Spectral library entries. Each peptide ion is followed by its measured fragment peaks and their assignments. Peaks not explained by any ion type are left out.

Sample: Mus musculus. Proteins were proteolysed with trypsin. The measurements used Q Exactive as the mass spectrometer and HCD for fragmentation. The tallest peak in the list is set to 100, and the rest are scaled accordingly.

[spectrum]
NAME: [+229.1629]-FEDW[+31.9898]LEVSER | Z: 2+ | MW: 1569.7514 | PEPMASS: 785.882
peak_mz|Abund|Ion
230.170|100|tag ion
175.119|62|y1
621.308|47|b3
839.377|36|b4
933.432|33|y7-NH3
1081.504|32|b6
490.262|31|y4
952.462|19|b5
158.093|19|y1-NH3
506.282|17|b2
950.458|17|y7
377.239|16|b1
349.243|15|a1
120.081|11|immonium F
217.082|11|int(SE)
924.466|10|a5
287.137|10|y2-NH3
112.087|10|immonium R-NH3
478.287|10|a2
374.166|8|y3-NH3
102.055|7|immonium E
811.381|7|a4
391.193|7|y3
189.087|6|int(SE-CO)
P(correct): 90%

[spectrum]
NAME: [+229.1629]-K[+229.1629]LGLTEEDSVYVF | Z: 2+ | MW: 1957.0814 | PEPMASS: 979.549
peak_mz|Abund|Ion
672.893|100|b8++
716.408|64|b9++
707.403|57|b9-H2O++
136.076|26|immonium Y
235.144|25|int(VY-CO)
550.858|22|b6++
615.379|19|b7++
230.170|15|tag ion
756.937|14|b10-H2O++
587.428|9|b1
765.942|8|b10++
263.139|7|int(VY)
663.887|6|b8-H2O++
870.617|4|b4
166.086|4|y1
265.155|3|y2
757.533|3|b3
700.513|3|b2
120.081|3|immonium F
971.669|3|b5
1344.777|3|b8
559.433|3|a1
P(correct): 99%

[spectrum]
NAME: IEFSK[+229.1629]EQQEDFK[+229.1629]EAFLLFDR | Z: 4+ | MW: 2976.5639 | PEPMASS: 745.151
peak_mz|Abund|Ion
230.170|100|tag ion
175.119|71|y1
758.434|36|y10++ 13C
120.081|35|immonium F
757.933|28|y10++
473.267|24|b6-H2O++
880.469|20|y12++ 13C
834.492|17|b5
881.486|16|y7
815.948|16|y11++ 13C
550.300|14|y4
879.968|14|y12++
482.271|14|b6++
815.447|13|y11++
810.451|12|y6
999.515|11|y14-NH3++
437.215|10|y3
935.482|10|y13-NH3++
705.411|10|int(FK[+229.1629]EA)
663.383|10|y5
1010.531|10|y8
158.093|9|y1-NH3
102.055|8|immonium E
P(correct): 99%

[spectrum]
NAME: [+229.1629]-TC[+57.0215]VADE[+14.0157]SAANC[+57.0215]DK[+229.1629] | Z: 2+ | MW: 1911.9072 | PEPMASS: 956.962
peak_mz|Abund|Ion
230.170|100|tag ion
376.276|77|y1
776.381|50|b5
491.249|37|b2
331.218|23|b1
562.322|22|a3
590.317|20|b3
463.254|15|a2
661.354|15|b4
303.223|12|a1
1137.542|12|y8
836.414|10|y5
1006.471|10|b7
765.377|10|y4
651.333|9|y3
919.440|9|b6
994.484|9|y7
491.302|9|y2
907.451|9|y6
1323.606|6|y10
473.239|5|b2-H2O
1537.649|4|b12
1077.509|3|b8
1252.568|3|y9
359.248|3|y1-NH3
633.363|3|a4
P(correct): 90%